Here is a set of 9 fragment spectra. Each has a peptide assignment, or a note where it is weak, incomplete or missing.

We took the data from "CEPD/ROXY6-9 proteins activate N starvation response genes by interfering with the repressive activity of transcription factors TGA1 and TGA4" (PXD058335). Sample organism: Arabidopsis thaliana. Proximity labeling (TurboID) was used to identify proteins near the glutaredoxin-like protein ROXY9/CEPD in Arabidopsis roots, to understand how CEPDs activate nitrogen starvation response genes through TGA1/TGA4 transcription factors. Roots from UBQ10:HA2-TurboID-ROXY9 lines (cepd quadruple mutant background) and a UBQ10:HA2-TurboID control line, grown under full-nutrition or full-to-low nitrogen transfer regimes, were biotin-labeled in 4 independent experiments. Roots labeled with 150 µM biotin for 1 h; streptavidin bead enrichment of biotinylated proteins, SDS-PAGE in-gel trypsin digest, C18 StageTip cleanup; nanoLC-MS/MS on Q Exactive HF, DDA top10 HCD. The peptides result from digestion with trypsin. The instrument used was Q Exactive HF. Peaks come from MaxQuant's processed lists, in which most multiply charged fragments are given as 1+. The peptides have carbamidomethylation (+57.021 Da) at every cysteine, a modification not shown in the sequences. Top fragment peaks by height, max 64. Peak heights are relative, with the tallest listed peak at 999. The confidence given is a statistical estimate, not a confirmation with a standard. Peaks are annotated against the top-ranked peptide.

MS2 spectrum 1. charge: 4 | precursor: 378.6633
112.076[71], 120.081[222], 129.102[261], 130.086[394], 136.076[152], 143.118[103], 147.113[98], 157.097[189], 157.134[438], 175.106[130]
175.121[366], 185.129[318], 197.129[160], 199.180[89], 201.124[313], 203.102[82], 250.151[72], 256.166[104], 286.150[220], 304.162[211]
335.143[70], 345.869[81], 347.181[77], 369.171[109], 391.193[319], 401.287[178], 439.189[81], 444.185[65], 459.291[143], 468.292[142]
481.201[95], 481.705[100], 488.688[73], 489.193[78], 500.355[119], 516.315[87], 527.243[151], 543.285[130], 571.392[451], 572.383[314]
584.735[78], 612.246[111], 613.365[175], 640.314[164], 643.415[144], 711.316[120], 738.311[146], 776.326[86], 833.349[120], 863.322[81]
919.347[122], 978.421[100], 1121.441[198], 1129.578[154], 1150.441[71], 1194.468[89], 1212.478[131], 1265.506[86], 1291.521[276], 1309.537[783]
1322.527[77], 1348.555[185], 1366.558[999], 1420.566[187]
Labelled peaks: 1309.537 is y11+; 175.121 is y1+; 391.193 is y3+; 1291.521 is y11-H2O+; 120.081 is imm. F; 286.150 is y2-H2O+; 304.162 is y2+; 1121.441 is b10+; 136.076 is imm. Y; 1212.478 is y10+; 175.106 is a2+; 1194.468 is y10-H2O+; 203.102 is b2+; 863.322 is y7+
Candidates, best first:
* TTPSYVAFTDSER with a calcium ion in place of two protons (+37.947 Da) (unlocalised) (90%)

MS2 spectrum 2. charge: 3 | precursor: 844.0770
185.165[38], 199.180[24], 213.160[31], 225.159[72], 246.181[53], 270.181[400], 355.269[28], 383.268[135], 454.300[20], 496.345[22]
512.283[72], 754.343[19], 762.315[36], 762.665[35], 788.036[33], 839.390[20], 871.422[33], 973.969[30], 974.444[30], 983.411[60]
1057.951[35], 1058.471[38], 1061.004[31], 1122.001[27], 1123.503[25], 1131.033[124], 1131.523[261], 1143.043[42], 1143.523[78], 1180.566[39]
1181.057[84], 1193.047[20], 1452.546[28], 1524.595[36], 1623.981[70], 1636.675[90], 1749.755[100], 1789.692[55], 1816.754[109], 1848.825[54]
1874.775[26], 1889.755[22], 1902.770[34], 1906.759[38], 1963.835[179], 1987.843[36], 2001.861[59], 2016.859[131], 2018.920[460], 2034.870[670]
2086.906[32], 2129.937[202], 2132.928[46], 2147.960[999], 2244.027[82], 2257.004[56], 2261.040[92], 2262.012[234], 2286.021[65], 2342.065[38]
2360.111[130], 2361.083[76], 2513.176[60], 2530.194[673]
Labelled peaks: 2147.960 is b18+; 2034.870 is y16+; 2018.920 is b17+; 270.181 is b3+; 2129.937 is b18-H2O+; 1963.835 is y15+; 383.268 is b4+; 2016.859 is y16-H2O+; 2360.111 is y19+; 1131.033 is y18++; 1816.754 is y14+; 2261.040 is y18+; 2244.027 is y18-NH3+; 512.283 is y4+; 246.181 is y2+; 1143.043 is b19++; 1180.566 is y19++; 2342.065 is y19-H2O+; 185.165 is internal LV-CO; 213.160 is internal LV; 355.269 is a4+; 1122.001 is y18-H2O++; 496.345 is b5+
Candidates, best first:
* GLVLIAFSQYLQQCPFDEHVK with a potassium ion in place of a proton (+37.956 Da); the site is not settled (40%)

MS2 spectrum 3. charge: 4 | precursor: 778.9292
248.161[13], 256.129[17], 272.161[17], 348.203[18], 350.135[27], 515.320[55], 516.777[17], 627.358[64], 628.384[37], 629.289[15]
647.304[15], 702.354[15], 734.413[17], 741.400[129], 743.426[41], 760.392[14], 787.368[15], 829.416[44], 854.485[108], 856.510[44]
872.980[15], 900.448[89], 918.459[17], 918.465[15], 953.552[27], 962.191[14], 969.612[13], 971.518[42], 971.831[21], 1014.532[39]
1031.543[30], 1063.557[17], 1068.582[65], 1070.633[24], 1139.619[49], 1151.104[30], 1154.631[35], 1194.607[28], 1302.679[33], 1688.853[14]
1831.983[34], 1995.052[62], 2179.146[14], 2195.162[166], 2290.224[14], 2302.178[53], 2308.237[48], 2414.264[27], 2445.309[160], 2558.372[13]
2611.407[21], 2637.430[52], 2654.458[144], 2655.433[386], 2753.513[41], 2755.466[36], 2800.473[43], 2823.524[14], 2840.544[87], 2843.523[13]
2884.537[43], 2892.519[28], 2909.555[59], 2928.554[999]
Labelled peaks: nothing assigned
Candidates, best first: no reliable match

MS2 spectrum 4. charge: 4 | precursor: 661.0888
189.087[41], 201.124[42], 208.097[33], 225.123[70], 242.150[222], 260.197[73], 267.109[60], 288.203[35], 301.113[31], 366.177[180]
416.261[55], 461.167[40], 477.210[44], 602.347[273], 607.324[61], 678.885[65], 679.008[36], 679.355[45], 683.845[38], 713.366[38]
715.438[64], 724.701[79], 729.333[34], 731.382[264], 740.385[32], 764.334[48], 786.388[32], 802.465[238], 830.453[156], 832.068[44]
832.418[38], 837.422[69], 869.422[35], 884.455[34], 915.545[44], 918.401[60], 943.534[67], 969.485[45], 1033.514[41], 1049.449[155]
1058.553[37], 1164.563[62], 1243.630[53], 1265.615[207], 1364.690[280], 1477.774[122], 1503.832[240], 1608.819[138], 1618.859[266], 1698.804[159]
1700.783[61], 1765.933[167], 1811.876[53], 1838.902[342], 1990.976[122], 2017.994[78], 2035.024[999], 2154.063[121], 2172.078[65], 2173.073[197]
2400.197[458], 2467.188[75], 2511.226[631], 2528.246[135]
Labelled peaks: 2035.024 is y17+; 2511.226 is y21-NH3+; 2400.197 is y20+; 1838.902 is y15+; 1364.690 is y11+; 602.347 is y4+; 731.382 is y5+; 242.150 is b2+; 1265.615 is y10+; 366.177 is internal VEH; 1698.804 is b15+; 830.453 is y6+; 1608.819 is y13+; 2528.246 is y21+; 1477.774 is y12+; 2154.063 is y18-H2O+; 724.701 is y18+++; 2017.994 is y17-NH3+; 2467.188 is b21+; 225.123 is b2-NH3+; 943.534 is y7+; 2172.078 is y18+; 1164.563 is b10+; 607.324 is b5+; 267.109 is internal EH; 416.261 is y3+; 1811.876 is b16+; 969.485 is y16++; 201.124 is internal VT; 1033.514 is b9+; 713.366 is y5-H2O+; 869.422 is y14++; 288.203 is y2+
Candidates, best first:
* LQVEHPVTEMIVGQDLVEWQIR, carrying a sodium ion in place of a proton (+21.982 Da) at an undetermined site (90%)

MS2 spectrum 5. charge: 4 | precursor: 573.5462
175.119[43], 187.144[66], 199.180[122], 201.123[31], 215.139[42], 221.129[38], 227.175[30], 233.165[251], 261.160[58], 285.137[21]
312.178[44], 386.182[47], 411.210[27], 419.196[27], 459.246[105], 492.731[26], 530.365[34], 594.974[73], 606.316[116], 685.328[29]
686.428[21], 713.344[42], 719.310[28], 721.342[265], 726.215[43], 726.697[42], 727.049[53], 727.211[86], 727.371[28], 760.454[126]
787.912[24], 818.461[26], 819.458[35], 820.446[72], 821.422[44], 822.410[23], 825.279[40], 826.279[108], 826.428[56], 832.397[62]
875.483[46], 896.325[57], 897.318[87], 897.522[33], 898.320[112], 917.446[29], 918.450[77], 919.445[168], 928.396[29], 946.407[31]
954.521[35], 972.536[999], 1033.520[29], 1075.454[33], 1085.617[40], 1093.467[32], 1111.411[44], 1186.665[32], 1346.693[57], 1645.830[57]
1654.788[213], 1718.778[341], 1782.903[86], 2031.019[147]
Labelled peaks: 972.536 is y8+; 233.165 is a2+; 2031.019 is y17+; 760.454 is y6+; 1782.903 is y15+; 594.974 is y15+++; 187.144 is internal TL-CO; 832.397 is b7+; 261.160 is b2+; 1645.830 is y14+; 1346.693 is y11+; 386.182 is internal TFH; 875.483 is y7+; 713.344 is internal PDTEK(me)Q; 215.139 is internal TL; 726.697 is y18+++; 1085.617 is y9+; 954.521 is y8-H2O+; 530.365 is y4+; 1186.665 is y10+; 787.912 is y13++
Candidates, best first:
* LFTFHADICTLPDTEK(me)QIK (70%)
* LFTFHADICTLPDTE(me)KQIK (10%)
* LFTFHADICTLPDTEKQIK(me) (5%)
Species: Bos taurus

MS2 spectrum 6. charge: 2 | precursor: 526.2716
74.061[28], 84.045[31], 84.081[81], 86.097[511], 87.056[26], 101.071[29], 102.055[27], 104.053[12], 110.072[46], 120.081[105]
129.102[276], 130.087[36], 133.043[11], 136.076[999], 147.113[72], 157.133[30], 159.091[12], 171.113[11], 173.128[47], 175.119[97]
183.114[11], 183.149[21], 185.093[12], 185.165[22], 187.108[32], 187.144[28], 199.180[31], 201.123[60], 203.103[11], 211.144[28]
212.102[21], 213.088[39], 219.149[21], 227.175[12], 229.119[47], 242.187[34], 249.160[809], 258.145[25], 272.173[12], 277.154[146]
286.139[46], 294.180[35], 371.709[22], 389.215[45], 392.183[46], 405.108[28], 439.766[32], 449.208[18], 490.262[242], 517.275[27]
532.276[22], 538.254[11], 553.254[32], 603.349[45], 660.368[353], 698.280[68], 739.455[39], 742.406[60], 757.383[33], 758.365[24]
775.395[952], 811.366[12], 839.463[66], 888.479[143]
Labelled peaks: 136.076 is imm. Y; 775.395 is y7+; 249.160 is a2+; 86.097 is imm. L/I; 660.368 is y6+; 490.262 is y4+; 277.154 is b2+; 888.479 is y8+; 175.119 is y1+; 201.123 is internal LD-CO; 229.119 is internal LD; 286.139 is internal LDG; 392.183 is b3+; 389.215 is y3+; 603.349 is y5+; 757.383 is y7-H2O+; 74.061 is imm. T; 517.275 is precursor-H2O++; 758.365 is y7-NH3+; 449.208 is b4+; 171.113 is internal GL
Candidates, best first:
* YLDGLTAE(me)R (90%)
Mass error: -5.6 ppm | Species: Homo sapiens

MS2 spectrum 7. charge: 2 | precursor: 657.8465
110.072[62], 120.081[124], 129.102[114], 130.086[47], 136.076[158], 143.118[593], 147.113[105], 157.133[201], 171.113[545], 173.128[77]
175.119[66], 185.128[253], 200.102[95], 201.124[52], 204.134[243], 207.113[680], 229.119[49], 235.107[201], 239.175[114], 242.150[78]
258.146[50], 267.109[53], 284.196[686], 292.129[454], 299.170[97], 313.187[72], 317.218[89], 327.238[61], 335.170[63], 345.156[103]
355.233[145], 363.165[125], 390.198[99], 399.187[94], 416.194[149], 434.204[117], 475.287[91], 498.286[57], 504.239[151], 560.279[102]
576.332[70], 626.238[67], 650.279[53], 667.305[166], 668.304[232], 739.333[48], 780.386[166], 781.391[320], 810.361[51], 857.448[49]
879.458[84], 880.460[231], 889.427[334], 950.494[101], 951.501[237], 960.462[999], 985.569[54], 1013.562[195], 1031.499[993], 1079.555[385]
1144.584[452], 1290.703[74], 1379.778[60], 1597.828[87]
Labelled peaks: 960.462 is y10+; 1031.499 is y11+; 284.196 is b3+; 143.118 is a2+; 171.113 is b2+; 1144.584 is y12+; 889.427 is y9+; 185.128 is internal LA; 204.134 is y2+; 157.133 is internal LA-CO; 355.233 is b4+; 129.102 is y1-H2O+; 147.113 is y1+; 475.287 is y5+; 317.218 is y3+; 576.332 is y6+; 327.238 is a4+; 130.086 is y1-NH3+
Candidates, best first:
* GILAAD(-h2o)ESTGTIGK (65%)
* GILAADE(-h2o)STGTIGK (15%)
* GILAADES(-h2o)TGTIGK (10%)

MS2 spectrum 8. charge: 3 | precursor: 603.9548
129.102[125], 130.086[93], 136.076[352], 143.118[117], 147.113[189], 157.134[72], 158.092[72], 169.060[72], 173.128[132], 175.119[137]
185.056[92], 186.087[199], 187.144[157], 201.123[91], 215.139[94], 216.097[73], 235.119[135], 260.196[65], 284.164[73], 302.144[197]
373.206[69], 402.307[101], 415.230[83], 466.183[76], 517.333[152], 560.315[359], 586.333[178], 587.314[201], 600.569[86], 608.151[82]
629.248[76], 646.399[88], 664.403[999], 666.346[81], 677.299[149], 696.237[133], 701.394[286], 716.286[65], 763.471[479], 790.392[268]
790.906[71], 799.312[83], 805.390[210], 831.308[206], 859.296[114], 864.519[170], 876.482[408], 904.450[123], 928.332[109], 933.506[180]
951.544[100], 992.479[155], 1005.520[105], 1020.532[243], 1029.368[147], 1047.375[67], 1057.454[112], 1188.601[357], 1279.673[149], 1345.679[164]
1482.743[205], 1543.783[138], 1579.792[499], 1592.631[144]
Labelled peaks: 664.403 is y5+; 1579.792 is y13+; 763.471 is y6+; 136.076 is imm. Y; 790.392 is y13++; 831.308 is a7+; 1482.743 is y12+; 147.113 is y1+; 864.519 is y7+; 1345.679 is y11+; 517.333 is y4+; 1029.368 is b9-H2O+; 235.119 is internal PH; 696.237 is b6+; 173.128 is internal TV-CO; 129.102 is y1-H2O+; 859.296 is b7+; 928.332 is b8-H2O+; 402.307 is y3+; 951.544 is y8+; 130.086 is y1-NH3+; 201.123 is internal TV; 646.399 is y5-H2O+; 466.183 is internal PHAC; 629.248 is internal PHACY; 1047.375 is b9+; 260.196 is y2+; 716.286 is internal PHACYS
Candidates, best first:
* DDPHACYSTVFDK(me)LK (85%)
Mass error: +1.2 ppm | Species: Bos taurus

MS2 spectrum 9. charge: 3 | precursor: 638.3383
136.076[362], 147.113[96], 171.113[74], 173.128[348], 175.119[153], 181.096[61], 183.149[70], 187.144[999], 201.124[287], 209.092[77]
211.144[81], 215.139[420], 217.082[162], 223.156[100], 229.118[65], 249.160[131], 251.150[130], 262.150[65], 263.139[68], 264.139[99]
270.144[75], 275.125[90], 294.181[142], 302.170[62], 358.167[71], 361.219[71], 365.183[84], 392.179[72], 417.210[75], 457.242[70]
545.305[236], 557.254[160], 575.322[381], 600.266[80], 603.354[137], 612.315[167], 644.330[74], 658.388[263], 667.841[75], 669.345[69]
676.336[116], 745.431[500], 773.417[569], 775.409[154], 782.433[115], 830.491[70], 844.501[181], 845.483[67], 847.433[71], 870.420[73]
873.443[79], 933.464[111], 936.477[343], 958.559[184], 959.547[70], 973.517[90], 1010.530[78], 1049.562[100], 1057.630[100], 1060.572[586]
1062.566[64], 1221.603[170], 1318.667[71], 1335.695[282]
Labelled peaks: 187.144 is a2+; 215.139 is b2+; 775.409 is y7+; 175.119 is y1+; 676.336 is y6+; 933.464 is y9+; 644.330 is y13++
Candidates, best first:
* TLEAPLPGSLSAVNNATTR as its M+1 isotope (60%)